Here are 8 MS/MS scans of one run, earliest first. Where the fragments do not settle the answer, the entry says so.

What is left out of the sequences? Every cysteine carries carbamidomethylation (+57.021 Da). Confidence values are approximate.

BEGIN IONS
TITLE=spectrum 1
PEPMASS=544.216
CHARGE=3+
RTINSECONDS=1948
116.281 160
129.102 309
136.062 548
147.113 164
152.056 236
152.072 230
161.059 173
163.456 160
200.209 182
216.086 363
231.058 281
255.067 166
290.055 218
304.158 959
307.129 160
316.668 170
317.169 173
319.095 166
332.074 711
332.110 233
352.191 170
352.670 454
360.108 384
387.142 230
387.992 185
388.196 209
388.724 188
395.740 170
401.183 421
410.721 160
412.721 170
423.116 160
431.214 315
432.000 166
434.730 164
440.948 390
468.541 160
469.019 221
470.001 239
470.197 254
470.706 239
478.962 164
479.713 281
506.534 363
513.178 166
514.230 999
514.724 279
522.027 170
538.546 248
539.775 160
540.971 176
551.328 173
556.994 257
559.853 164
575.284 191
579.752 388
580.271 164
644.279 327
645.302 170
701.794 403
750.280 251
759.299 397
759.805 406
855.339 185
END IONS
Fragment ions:
| m/z | ion |
|---|---|
| 304.16 | y2+ |
| 575.28 | y4+ |
| 352.67 | y5++ |
| 514.23 | y8++ |
| 579.75 | y9++ |
| 644.28 | y10++ |
| 701.79 | y11++ |
| 759.30 | y12++ |
| 506.53 | y12+++ |
| 401.18 | y3-H2O+ |
| 470.20 | y7-NH3++ |
| 750.28 | y12-H2O++ |
| 538.55 | prec-NH3+++ |
| 759.81 | y12++ 13C |
ID: (+42.01)-ADDEMAHDERDER
Certainty: 95%
Modified residues: acetylation on the N-terminus | Chemical formula: C62H95N21O29S | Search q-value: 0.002 | Protein: RNA-binding protein 8A (CHLRE_12g526750v5, A8J5G1) | Neutral mass: 1629.626 Da | Residues whose order the peaks leave open: A6-D8, R10-D11, E12-R13

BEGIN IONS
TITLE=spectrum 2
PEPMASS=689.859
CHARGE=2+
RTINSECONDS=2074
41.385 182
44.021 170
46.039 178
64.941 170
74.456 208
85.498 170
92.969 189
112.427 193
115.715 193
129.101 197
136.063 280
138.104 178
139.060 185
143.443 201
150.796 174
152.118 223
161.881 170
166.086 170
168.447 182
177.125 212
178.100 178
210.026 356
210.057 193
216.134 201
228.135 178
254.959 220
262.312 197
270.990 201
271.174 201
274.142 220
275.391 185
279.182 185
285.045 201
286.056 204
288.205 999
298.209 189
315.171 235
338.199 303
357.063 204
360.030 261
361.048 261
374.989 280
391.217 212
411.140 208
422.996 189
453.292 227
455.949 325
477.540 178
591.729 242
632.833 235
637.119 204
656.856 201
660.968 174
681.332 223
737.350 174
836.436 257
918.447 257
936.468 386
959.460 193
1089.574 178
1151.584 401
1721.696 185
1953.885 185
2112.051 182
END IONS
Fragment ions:
| m/z | ion |
|---|---|
| 288.21 | y2+ |
| 936.47 | y8+ |
| 1151.58 | y10+ |
| 632.83 | y11++ |
| 228.14 | b2+ |
| 315.17 | b3+ |
| 271.17 | y2-NH3+ |
| 918.45 | y8-H2O+ |
| 959.46 | b9-NH3+ |
ID: NLSKTTTTEDLR
Certainty: 70%
Other contenders: something else - 30%
Neutral mass: 1377.703 Da

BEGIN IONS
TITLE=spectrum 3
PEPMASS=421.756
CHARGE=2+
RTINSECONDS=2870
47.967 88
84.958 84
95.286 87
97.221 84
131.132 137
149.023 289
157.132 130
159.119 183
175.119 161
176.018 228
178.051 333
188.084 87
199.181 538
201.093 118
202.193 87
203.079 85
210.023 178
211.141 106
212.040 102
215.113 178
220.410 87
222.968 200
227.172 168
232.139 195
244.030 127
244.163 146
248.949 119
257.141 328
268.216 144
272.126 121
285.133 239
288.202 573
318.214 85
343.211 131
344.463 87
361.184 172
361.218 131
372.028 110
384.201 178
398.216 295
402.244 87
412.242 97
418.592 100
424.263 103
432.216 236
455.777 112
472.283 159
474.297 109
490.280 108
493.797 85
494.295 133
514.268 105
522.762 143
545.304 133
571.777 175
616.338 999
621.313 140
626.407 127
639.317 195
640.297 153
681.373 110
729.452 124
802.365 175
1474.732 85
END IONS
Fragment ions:
| m/z | ion |
|---|---|
| 175.12 | y1+ |
| 232.14 | y2+ |
| 361.18 | y3+ |
| 432.22 | y4+ |
| 545.30 | y5+ |
| 616.34 | y6+ |
| 227.17 | b2+ |
| 215.11 | y2-NH3+ |
| 199.18 | a2+ |
ID: LLALAEGR
Certainty: 98%
Modified residues: none | Chemical formula: C37H67N11O11 | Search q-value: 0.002 | Neutral mass: 841.497 Da | Residues whose order the peaks leave open: none

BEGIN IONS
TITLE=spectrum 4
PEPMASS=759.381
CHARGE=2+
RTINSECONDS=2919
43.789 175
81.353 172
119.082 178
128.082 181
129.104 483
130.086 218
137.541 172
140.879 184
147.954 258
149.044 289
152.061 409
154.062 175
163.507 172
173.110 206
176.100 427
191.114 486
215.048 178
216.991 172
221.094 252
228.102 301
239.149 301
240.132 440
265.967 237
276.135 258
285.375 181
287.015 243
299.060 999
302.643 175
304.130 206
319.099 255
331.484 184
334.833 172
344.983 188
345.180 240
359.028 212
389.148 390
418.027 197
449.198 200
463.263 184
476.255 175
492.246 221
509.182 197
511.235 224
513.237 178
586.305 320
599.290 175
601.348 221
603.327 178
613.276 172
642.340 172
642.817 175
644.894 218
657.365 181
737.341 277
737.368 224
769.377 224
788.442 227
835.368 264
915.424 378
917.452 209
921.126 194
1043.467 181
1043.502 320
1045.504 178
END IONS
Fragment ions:
| m/z | ion |
|---|---|
| 511.24 | y4+ |
| 1043.50 | y9+ |
| 586.31 | y10++ |
| 603.33 | b5+ |
| 129.10 | y1-H2O+ |
| 130.09 | y1-NH3+ |
ID: AFQKQFGVTGCFK
Certainty: 60%
Other contenders: something else - 40%
Neutral mass: 1516.747 Da

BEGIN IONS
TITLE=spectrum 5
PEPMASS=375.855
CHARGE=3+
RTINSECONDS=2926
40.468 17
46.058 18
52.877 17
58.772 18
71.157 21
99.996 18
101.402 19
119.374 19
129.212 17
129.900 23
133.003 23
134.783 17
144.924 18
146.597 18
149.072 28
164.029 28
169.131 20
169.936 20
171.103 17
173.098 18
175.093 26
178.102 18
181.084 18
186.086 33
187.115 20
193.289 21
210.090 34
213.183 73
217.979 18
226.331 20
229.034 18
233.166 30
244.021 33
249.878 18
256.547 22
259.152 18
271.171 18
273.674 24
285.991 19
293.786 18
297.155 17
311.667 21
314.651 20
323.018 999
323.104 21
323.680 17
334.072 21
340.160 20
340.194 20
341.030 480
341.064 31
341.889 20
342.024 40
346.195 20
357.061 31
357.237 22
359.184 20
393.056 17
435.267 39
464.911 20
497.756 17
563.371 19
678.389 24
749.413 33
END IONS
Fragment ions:
| m/z | ion |
|---|---|
| 435.27 | y3+ |
| 563.37 | y4+ |
| 678.39 | y5+ |
| 497.76 | y9++ |
| 271.17 | y2-NH3+ |
| 273.67 | y4-NH3++ |
ID: MGGMADKFLR
Certainty: 50%
Other contenders: something else - 50%
Neutral mass: 1124.543 Da

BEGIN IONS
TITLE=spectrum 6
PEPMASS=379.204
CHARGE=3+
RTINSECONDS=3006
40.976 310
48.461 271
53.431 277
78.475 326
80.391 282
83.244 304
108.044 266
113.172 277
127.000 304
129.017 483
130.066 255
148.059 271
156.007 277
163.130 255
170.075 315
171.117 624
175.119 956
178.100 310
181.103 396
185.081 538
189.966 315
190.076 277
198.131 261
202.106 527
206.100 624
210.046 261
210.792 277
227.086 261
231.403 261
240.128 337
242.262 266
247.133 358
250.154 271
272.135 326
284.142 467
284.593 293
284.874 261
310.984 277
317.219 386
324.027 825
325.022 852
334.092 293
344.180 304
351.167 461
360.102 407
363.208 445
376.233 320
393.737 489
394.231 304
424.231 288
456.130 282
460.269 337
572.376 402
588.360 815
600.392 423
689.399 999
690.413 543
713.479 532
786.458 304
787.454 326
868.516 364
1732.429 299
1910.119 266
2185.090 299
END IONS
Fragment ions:
| m/z | ion |
|---|---|
| 175.12 | y1+ |
| 181.10 | y2++ |
| 460.27 | y3+ |
| 588.36 | y4+ |
| 689.40 | y5+ |
| 786.46 | y6+ |
| 393.74 | y6++ |
ID: MFAPTKVWR
Certainty: 90%
Modified residues: none | Chemical formula: C54H82N14O11S | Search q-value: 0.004 | Protein: Large ribosomal subunit protein uL4 C-terminal domain-containing protein (CHLRE_09g397697v5, A8J0I0) | Neutral mass: 1134.590 Da | Residues whose order the peaks leave open: M1-A3

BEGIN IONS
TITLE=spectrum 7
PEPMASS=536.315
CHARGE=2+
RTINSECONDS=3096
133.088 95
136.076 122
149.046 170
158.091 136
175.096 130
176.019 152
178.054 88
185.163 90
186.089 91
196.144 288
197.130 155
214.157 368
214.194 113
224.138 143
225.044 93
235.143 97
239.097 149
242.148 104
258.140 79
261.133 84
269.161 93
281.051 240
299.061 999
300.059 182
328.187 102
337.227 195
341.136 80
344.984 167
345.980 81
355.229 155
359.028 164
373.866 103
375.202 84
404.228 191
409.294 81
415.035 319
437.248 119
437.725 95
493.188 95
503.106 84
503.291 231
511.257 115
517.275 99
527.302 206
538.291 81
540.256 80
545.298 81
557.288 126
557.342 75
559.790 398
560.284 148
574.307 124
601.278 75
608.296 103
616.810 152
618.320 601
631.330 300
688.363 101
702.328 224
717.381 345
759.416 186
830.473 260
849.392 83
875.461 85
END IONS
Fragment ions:
| m/z | ion |
|---|---|
| 404.23 | y4+ |
| 503.29 | y5+ |
| 618.32 | y6+ |
| 717.38 | y7+ |
| 830.47 | y8+ |
| 242.15 | b2+ |
| 355.23 | b3+ |
| 158.09 | y1-NH3+ |
| 224.14 | b2-H2O+ |
| 337.23 | b3-H2O+ |
| 214.16 | a2+ |
| 527.30 | prec-H2O++ |
| 328.19 | int(LVD) |
ID: QLLVDVASAR
Certainty: 60%
Other contenders: something else - 40%
Neutral mass: 1070.615 Da

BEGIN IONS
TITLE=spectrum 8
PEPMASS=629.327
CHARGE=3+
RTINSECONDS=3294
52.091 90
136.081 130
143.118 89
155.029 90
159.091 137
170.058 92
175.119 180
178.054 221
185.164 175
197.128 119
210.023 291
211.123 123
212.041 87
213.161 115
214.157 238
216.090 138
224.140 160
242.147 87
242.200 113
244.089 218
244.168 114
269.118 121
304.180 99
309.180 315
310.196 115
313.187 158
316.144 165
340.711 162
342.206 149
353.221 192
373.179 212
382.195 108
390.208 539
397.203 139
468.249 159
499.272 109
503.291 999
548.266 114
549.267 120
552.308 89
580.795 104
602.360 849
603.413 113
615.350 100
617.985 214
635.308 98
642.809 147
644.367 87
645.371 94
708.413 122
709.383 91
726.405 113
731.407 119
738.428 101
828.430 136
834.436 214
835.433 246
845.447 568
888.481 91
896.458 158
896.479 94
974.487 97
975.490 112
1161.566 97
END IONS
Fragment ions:
| m/z | ion |
|---|---|
| 175.12 | y1+ |
| 390.21 | y3+ |
| 503.29 | y4+ |
| 602.36 | y5+ |
| 731.41 | y6+ |
| 845.45 | y7+ |
| 974.49 | y8+ |
| 580.80 | y9++ |
| 242.15 | b2+ |
| 726.41 | b6+ |
| 642.81 | b10++ |
| 373.18 | y3-NH3+ |
| 828.43 | y7-NH3+ |
| 224.14 | b2-H2O+ |
| 353.22 | b3-NH3+ |
| 708.41 | b6-H2O+ |
| 709.38 | b6-NH3+ |
| 214.16 | a2+ |
| 185.16 | int(VL-CO) |
| 213.16 | int(VL) |
| 159.09 | imm. W |
| 975.49 | y8+ 13C |
ID: QIKNLEWENEVLSQR
Certainty: 99%
Modified residues: none | Chemical formula: C82H132N24O27 | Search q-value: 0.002 | Protein: Dynein regulatory complex subunit 4 (DRC4, Q7XJ96) | Neutral mass: 1884.959 Da | Residues whose order the peaks leave open: Q1-I2, K3-E6, S13-Q14

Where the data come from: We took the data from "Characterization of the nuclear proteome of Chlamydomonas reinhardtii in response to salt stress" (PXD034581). The sample was prepared from Chlamydomonas reinhardtii. The sample: strain: CC-503 cw92 mt+; material: cells; extract: nuclear proteins; medium: TAP medium; time: 24 h. The protease used was trypsin. Mass spectrometer used: maXis.